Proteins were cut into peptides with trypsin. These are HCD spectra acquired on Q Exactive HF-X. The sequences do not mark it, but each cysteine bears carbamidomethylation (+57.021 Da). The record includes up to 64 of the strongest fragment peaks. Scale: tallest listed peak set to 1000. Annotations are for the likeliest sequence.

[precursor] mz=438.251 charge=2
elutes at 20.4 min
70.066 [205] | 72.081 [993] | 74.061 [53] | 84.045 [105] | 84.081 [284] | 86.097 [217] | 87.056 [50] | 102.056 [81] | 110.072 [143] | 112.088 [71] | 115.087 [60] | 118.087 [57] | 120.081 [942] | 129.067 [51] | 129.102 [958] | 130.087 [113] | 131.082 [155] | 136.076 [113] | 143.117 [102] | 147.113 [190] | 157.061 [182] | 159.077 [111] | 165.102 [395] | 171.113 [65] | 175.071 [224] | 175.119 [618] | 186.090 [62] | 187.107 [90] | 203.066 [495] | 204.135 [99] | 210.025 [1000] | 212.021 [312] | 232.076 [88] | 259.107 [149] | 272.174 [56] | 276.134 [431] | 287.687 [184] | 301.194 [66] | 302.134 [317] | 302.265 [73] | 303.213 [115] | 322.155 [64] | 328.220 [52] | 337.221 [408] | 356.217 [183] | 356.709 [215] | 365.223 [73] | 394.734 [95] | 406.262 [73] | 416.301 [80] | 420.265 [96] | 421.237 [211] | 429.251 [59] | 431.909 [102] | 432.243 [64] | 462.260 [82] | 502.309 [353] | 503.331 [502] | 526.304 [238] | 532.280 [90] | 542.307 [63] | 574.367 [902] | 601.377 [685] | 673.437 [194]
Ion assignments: 72.081 (imm(V)); 84.081 (imm(K-NH3)); 86.097 (imm(L/I)); 112.088 (imm(R-NH3)); 175.071 (a2); 175.119 (y1); 203.066 (b2); 287.687 (y5²⁺); 302.134 (b3); 303.213 (y2); 328.220 (y6-H2O²⁺); 337.221 (y6²⁺); 394.734 (y7²⁺); 416.301 (y3); 429.251 (parent-H2O²⁺); 503.331 (y4); 574.367 (y5); 673.437 (y6)
Sequences that fit: {"SDVASIKR": 0.99}
Molecular formula: C36H66N12O13 | Intensity explained: 39% | Measured neutral mass: 874.487 Da